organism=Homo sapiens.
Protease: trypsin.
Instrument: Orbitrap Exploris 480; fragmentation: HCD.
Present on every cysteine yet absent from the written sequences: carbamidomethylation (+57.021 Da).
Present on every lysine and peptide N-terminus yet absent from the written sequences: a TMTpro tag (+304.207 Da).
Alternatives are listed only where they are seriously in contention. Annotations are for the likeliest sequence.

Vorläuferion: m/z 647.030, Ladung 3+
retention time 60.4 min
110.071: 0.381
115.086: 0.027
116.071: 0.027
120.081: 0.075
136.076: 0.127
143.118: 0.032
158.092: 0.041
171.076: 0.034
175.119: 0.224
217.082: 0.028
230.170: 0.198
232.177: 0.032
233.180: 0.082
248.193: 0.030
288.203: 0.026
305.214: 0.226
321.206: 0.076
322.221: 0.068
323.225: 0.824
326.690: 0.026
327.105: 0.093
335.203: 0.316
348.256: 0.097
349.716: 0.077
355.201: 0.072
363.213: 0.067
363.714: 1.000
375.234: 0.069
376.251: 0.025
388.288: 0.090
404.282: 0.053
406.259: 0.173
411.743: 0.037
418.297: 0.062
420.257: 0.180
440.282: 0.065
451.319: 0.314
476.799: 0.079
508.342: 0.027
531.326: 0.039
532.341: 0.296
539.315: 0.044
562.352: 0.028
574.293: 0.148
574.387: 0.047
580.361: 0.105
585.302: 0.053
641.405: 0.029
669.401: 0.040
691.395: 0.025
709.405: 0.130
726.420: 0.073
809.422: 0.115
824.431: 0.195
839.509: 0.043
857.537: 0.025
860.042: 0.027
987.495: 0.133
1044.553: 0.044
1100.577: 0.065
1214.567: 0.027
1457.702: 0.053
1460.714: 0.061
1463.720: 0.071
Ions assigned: imm(H) (110.071), imm(Y) (136.076), cleaved tag (305.214), b3-NH3²⁺ (326.690), b3²⁺ (335.203), b4²⁺ (363.714), b5-NH3²⁺ (411.743), b1 (418.297), b5²⁺ (420.257), y1 (451.319), b6²⁺ (476.799), b2 (532.341), y2-H2O (562.352), y2 (580.361), a3 (641.405), b3 (669.401), y3-H2O (691.395), y3 (709.405), b4 (726.420), y4 (824.431), b5 (839.509), y5 (987.495), y6 (1100.577)
Plausible peptides: {"INHGILYDEEK": 0.99}
Mods: only the fixed ones
Molecular formula: C75[13C]14H141N17[15N]4O26
Backbone bonds with an ion: 10 of 10
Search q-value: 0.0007
Neutral mass: 1938.068 Da
Residues whose order the peaks leave open: none